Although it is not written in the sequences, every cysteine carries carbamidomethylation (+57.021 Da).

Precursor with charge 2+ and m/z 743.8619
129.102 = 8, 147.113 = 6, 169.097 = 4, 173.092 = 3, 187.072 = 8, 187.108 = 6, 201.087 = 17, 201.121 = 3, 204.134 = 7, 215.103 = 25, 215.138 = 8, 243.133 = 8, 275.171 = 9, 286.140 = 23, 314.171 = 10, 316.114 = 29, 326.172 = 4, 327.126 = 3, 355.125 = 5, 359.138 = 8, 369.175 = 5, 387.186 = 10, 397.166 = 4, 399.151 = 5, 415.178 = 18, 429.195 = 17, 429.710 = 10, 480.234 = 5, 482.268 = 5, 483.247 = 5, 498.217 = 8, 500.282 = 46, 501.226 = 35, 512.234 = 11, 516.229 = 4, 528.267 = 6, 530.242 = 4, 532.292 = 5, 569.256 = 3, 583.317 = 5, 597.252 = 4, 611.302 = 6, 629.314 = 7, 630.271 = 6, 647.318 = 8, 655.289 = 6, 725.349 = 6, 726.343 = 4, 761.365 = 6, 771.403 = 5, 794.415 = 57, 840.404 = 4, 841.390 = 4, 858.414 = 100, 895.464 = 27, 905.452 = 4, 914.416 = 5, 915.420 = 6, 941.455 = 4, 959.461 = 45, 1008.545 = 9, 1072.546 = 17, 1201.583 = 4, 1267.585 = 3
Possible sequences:
1. VDAELTPNM(+15.99)PQAGK | 0.99
PTMs: oxidation on M9
Molecular formula: C62H103N17O23S
Monoisotopic mass: 1485.7133 Da
Share of listed intensity explained: 79%
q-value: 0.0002
Source protein: Peptidase, M16 family (PBR_0432, D8DUF2)
Protein positions: 497-510
Neutral mass: 1485.709 Da
Stretches of unproven order: V1-D2, P10-Q11
Peak assignments: y8+ (858.41), y8-CH4SO+ (794.42), y5+ (500.28), y9+ (959.46), int(DAE) (316.11), y9-CH4SO+ (895.46), b2+ (215.10), b3+ (286.14), b4+ (415.18), int(AE) (201.09), y10+ (1072.55), int(DAEL) (429.20), y8++ (429.71), int(AEL) (314.17), a4+ (387.19), y10-CH4SO+ (1008.55), y3+ (275.17), int(LT) (215.14), int(DA) (187.07), y6+ (647.32), int(PNM(+15.99)) (359.14), int(EL) (243.13), y1-H2O+ (129.10), y2+ (204.13), b6+ (629.31), y7+ (761.37), b5+ (528.27), b6-H2O+ (611.30), y1+ (147.11), int(PNM(+15.99)PQA) (655.29), a2+ (187.11), y6-CH4SO+ (583.32), y9++ (480.23), y8-NH3+ (841.39), b8+ (840.40), y11+ (1201.58), y9-H2O+ (941.46), int(AE-CO) (173.09)

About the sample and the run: Organism of origin: Segatella baroniae B14. The sample: strain: B14; material: cells; medium: M2-B. The protein sample was treated with trypsin for digestion. The instrument was Q Exactive HF, and the fragmentation method was HCD.